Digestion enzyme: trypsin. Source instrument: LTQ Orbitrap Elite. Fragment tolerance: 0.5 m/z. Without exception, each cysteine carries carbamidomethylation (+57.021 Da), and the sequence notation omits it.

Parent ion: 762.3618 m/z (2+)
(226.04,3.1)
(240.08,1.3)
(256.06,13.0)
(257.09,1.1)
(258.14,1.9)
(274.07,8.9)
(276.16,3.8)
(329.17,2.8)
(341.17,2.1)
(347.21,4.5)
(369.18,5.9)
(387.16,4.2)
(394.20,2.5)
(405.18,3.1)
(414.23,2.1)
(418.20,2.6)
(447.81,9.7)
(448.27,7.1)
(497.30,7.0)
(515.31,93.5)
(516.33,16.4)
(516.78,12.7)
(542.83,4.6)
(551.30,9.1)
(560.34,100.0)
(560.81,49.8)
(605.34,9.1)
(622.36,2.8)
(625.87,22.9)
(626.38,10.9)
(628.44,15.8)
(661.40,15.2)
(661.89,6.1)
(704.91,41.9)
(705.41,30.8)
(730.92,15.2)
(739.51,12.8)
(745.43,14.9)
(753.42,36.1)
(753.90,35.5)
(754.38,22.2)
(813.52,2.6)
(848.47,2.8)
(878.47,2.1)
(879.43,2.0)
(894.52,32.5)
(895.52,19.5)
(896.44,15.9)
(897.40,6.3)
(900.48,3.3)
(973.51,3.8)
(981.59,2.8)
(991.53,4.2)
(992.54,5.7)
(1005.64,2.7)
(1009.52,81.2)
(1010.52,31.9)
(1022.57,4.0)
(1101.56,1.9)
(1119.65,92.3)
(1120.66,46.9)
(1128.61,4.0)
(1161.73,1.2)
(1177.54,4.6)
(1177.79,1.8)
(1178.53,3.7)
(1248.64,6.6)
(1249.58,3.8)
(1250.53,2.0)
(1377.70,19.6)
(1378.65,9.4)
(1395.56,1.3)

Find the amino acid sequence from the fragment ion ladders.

The 2+ precursor at m/z 762.3618 corresponds to a neutral mass of 1522.709 Da.

Here is the y series, read from the C-terminus and starting from water plus a proton (19.018):
y2 276.16: +257.14 = a gap consistent with A + W, or C(+57.02) + P, or E + K/Q, or R + T
y3 347.21: +71.05 = A
y4 418.20: +70.99 = A
y5 515.31: +97.11 = P
y6 628.44: +113.13 = L/I
y8 894.52: +266.08 = a gap consistent with E + H
y9 1022.57: +128.05 = K/Q
y10 1119.65: +97.08 = P
Intact peptide (MH+) less the final y ion: 404.07 = residues left unassigned

b series (read from the N-terminus; start 1.007, a proton):
b 274.07: +273.06 = a gap consistent with C(+57.02) + L/I, or S + W
b 405.18: +131.11 = M
b 896.44: +491.26 = residues left unassigned
b 1009.52: +113.08 = L/I
b 1177.54: +168.02 = a gap consistent with A + P
b 1248.64: +71.10 = A
b 1377.70: +129.06 = E
Spacing between the final b ion and MH+ minus water: 128.01 = K/Q

Reading, N- to C-terminus: [273.06]MP(K/Q)[266.08]LPAAE(K/Q) (unresolved stretches are given as masses). Each L may be isoleucine.

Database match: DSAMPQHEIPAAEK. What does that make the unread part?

DSA weighs 273.096, for the gap of 273.06.
HE weighs 266.102, for the gap of 266.08.
Whole peptide: calculated 1522.709 Da, measured 1522.709.

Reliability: very high, 99%
Ion assignments:
m/z 560.34: y10++
m/z 515.31: y5
m/z 1119.65: y10
m/z 1009.52: b9
m/z 1120.66: y10 isotope
m/z 704.91: y13++
m/z 753.42: p-H2O++
m/z 894.52: y8
m/z 1010.52: b9 isotope
m/z 625.87: y11++
m/z 1377.70: b13
m/z 895.52: y8 isotope
m/z 516.33: y5 isotope
m/z 896.44: b8
m/z 628.44: y6
m/z 661.40: y12++
m/z 256.06: b3-H2O
m/z 739.51: y7-H2O
m/z 447.81: y8++
m/z 1378.65: b13 isotope
m/z 551.30: y10-H2O++
m/z 274.07: b3
m/z 497.30: y5-H2O
m/z 1248.64: b12
m/z 897.40: b8 isotope
m/z 992.54: b9-NH3
m/z 1177.54: b11
m/z 347.21: y3
m/z 991.53: b9-H2O
m/z 387.16: b4-H2O
m/z 1022.57: y9
m/z 1249.58: b12 isotope
m/z 276.16: y2
m/z 405.18: b4
m/z 981.59: a9
m/z 329.17: y3-H2O
m/z 1005.64: y9-NH3
m/z 418.20: y4
m/z 878.47: b8-H2O
m/z 1101.56: y10-H2O